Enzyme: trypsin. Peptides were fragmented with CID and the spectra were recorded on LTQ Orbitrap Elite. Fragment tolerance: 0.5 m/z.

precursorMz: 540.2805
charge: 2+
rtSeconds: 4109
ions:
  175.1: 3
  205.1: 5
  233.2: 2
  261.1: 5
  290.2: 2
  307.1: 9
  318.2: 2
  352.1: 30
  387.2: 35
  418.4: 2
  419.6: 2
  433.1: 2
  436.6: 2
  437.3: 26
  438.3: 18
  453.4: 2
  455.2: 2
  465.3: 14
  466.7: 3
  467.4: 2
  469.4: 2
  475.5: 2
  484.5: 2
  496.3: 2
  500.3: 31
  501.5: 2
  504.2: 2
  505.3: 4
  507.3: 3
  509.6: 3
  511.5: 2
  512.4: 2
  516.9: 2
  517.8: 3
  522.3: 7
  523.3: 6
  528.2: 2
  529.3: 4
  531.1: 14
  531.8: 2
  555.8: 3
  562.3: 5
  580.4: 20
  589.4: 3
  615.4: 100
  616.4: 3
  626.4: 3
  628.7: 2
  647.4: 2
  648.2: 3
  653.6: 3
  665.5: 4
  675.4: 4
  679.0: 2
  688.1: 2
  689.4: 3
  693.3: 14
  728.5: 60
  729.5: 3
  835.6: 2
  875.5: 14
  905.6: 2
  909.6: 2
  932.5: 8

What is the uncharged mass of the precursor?
1078.546 Da. Working: subtract the proton mass 1.00728 from the m/z, then multiply by 2.

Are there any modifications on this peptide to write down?
Nope.

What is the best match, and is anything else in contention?
FGFIDLPDR (prob. 0.99)

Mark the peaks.
175.1	y1
205.1	b2
290.2	y2
352.1	b3
387.2	y3
437.3	a4
465.3	b4
500.3	y4
501.5	y4 isotope
531.1	precursor-18^2
562.3	b5-18
580.4	b5
615.4	y5
616.4	y5 isotope
675.4	b6-18
693.3	b6
728.5	y6
729.5	y6 isotope
875.5	y7
905.6	b8
932.5	y8

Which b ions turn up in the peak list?
b2, b3, b4, b5, b6 and b8.

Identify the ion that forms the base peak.
m/z 615.4 is labelled y5, which refers to the last 5 residues (DLPDR), charge 1+.

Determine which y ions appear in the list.
y1, y2, y3, y4, y5, y6, y7 and y8.